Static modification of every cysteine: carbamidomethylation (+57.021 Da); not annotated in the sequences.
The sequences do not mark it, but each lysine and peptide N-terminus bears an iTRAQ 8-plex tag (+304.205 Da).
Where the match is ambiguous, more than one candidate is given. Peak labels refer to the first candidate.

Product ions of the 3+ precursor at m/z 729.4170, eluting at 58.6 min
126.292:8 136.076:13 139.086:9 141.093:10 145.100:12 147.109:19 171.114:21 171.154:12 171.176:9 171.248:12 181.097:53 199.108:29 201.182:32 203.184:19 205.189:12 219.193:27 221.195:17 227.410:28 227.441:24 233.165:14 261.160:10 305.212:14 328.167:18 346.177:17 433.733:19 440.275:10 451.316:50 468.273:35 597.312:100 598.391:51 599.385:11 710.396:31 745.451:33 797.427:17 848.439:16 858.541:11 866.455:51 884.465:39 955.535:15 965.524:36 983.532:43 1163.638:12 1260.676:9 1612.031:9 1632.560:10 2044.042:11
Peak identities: 451.316 -> y1 +K; 598.391 -> y2 +F; 745.451 -> y3 +F; 858.541 -> y4 +L; 468.273 -> b1 +Y; 597.312 -> b2 +E; 710.396 -> b3 +I; 797.427 -> b4 +S; 884.465 -> b5 +S; 983.532 -> b6 +V; 866.455 -> b5-H2O; 965.524 -> b6-H2O; 1163.638 -> b8-H2O; 440.275 -> a1; 955.535 -> a6; 171.114 -> int. PT-CO; 181.097 -> int. PT-H2O; 199.108 -> int. PT; 233.165 -> int. FL-CO; 261.160 -> int. FL; 346.177 -> int. PTF; 136.076 -> Imm-Y; 305.212 -> cleaved tag
Best candidate: YEISSVPTFLFFK, probability 99%
Chemical formula: C93[13C]14H160N20[15N]2O26
Mass error: +0.3 ppm
Intensity explained: 67%
Bonds covered: 10 of 12
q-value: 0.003

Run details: Origin (species): Capra hircus. Sample conditions: strain: Anhui white goat; material: ovary; itraq mix: prepubertal and pubertal ovaries. Digestion: trypsin. Measured on Q Exactive HF.